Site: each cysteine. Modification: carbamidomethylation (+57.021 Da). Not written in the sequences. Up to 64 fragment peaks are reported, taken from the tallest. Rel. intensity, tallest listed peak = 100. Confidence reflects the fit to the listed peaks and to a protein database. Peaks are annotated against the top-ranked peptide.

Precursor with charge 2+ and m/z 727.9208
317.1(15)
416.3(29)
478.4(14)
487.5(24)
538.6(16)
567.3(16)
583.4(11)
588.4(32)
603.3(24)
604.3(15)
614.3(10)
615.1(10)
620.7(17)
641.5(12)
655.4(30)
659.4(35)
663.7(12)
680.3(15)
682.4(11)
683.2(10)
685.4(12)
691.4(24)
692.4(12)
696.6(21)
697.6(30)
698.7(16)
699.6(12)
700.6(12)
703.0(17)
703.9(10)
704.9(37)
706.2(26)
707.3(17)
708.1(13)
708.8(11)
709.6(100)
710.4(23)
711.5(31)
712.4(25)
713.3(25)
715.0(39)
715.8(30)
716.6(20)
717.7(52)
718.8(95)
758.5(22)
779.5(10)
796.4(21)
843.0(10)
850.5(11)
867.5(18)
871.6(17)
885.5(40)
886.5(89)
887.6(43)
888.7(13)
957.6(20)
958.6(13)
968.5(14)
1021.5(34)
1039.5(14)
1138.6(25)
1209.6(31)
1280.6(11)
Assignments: 718.8 precursor-H2O 2+, 659.4 y7, 588.4 y6, 1209.6 b13, 697.6 b7, 416.3 y4, 1138.6 b12, 487.5 y5, 758.5 y8, 796.4 b8, 867.5 b9, 871.6 y9, 567.3 b6-NH3, 698.7 b7 isotope, 317.1 y3, 1039.5 b11, 968.5 b10, 1280.6 b14, 850.5 b9-NH3, 779.5 b8-NH3
Proposed peptide: ANVADILVATAVAAR - very high, 99%
Modified residues: none; Formula: C63H111N19O20; Error: +1.2 ppm; Share of listed intensity explained: 32%; Bond coverage: 9 of 14; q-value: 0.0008; Source protein: ATP-dependent RNA helicase DBP1 (DBP1, P24784); Protein's organism: Saccharomyces cerevisiae; Neutral mass: 1453.827 Da; Residues whose order the peaks leave open: A1-I6

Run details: Species sampled: Saccharomyces cerevisiae. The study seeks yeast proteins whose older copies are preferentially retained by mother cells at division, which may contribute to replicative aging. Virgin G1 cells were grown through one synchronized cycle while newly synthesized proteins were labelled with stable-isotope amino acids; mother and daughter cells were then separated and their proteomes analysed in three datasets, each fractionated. Recorded for this sample: run type: fraction series; material: daughter cells; time: one synchronized cell cycle from virgin G1 cells; fraction: 11. The enzyme used for digestion was trypsin. The experiment used LTQ Orbitrap as its mass spectrometer. Fragment m/z values are accurate only to about 0.5.